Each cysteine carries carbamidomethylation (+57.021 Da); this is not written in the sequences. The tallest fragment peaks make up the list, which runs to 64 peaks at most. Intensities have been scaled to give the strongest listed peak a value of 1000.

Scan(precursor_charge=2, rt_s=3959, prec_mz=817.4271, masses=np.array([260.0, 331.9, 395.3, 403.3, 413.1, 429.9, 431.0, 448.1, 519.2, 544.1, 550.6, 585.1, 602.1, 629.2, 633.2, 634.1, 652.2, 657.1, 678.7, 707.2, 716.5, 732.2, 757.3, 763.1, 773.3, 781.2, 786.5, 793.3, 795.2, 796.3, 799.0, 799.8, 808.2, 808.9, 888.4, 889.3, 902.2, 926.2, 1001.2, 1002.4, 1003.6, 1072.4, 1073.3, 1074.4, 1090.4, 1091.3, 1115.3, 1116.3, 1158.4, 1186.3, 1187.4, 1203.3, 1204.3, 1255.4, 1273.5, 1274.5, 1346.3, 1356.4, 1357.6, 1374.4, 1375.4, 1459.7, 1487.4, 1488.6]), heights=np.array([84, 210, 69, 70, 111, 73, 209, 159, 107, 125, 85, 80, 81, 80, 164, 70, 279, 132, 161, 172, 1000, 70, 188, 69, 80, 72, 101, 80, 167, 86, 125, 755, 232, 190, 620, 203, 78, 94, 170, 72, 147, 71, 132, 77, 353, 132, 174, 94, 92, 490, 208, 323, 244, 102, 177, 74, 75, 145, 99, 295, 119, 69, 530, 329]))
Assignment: SDEVLSDRVNASTLK, probability 0.99
PTMs: none
Formula: C67H116N20O27
Error: +4.8 ppm
Share of listed intensity explained: 71%
Bonds covered: 13 of 14
Protein match: Glycine--tRNA ligase beta subunit (glyS, P67031)
Location: 593-607
Organism: Escherichia coli
Precursor neutral mass: 1632.840 Da
Order not shown by the fragments: S1-D2
Fragment assignments:
260.0 y_2+
331.9 b_3+
413.1 b_4-H2O+
429.9 y_4-H2O+
431.0 b_4+
448.1 y_4+
519.2 y_5+
544.1 b_5+
602.1 y_11++
633.2 y_6+
634.1 y_6+ iso1
716.5 y_13++
732.2 y_7+
808.2 precursor-H2O++
888.4 y_8+
889.3 y_8+ iso1
902.2 b_8+
1001.2 b_9+
1003.6 y_9+
1072.4 y_10-H2O+
1073.3 y_10-NH3+
1074.4 y_10-NH3+ iso1
1090.4 y_10+
1091.3 y_10+ iso1
1115.3 b_10+
1116.3 b_10+ iso1
1186.3 b_11+
1187.4 b_11+ iso1
1203.3 y_11+
1204.3 y_11+ iso1
1255.4 b_12-H2O+
1273.5 b_12+
1274.5 b_12+ iso1
1346.3 a_13+
1356.4 b_13-H2O+
1374.4 b_13+
1375.4 b_13+ iso1
1459.7 a_14+
1487.4 b_14+
1488.6 b_14+ iso1

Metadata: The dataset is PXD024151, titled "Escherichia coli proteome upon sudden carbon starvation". The sample was sourced from Escherichia coli. Digestion was done with trypsin. Spectra from LTQ Orbitrap Elite, fragmentation method CID. MS2 resolution: low (0.5 m/z tolerance).